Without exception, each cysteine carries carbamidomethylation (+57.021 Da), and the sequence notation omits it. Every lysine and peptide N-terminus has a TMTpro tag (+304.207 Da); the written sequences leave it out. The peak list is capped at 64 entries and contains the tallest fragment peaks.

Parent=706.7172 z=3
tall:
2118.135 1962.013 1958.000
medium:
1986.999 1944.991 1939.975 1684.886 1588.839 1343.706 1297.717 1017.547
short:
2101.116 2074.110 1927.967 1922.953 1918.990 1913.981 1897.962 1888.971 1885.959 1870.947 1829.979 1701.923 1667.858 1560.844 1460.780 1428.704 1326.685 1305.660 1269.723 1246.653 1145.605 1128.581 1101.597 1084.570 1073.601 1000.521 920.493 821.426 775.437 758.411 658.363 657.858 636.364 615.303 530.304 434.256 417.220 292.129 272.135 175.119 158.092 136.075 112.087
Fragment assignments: imm. R-NH3 (112.087) | imm. Y (136.075) | y1-NH3 (158.092) | y1 (175.119) | y2-NH3 (272.135) | y3 (417.220) | b1 (434.256) | y4 (530.304) | y5 (658.363) | b4-NH3 (758.411) | b4 (775.437) | y6 (821.426) | y7 (920.493) | y8-NH3 (1000.521) | y8 (1017.547) | a7 (1073.601) | b7-NH3 (1084.570) | b7 (1101.597) | y9-NH3 (1128.581) | y9 (1145.605) | y10 (1246.653) | a9 (1269.723) | b9 (1297.717) | y11-NH3 (1326.685) | y11 (1343.706) | b10 (1460.780) | a11 (1560.844) | b11 (1588.839) | y14-NH3 (1667.858) | y14 (1684.886) | b12 (1701.923) | b13 (1829.979) | precursor (2118.135)
Candidate: EGQRPTQPVYQIQNR, 99%
Mods: only the fixed ones; Formula: C85[13C]7H149N27[15N]2O28; Precursor error: -0.2 ppm; Share of listed intensity explained: 50%; Protein match: Nonsense-mediated mRNA decay factor SMG9 (Smg9, Q5PQS6); Position in protein: 138-152; Precursor neutral mass: 2117.130 Da; Residues the ladder does not order: G2-R4

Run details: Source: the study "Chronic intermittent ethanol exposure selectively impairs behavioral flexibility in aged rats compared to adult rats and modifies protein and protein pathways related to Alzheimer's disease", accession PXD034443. This one is from Rattus norvegicus. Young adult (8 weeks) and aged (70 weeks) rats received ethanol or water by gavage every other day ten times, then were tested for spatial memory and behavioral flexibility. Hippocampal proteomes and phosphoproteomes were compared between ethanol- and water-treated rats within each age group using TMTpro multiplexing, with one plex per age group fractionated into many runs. Sample details: material: hippocampus; time: young adult (8 weeks old at start); tmt mix: ethanol gavage and water gavage rats; fraction: 18. Proteolysis was carried out with trypsin. Note that the instrument was Q Exactive HF.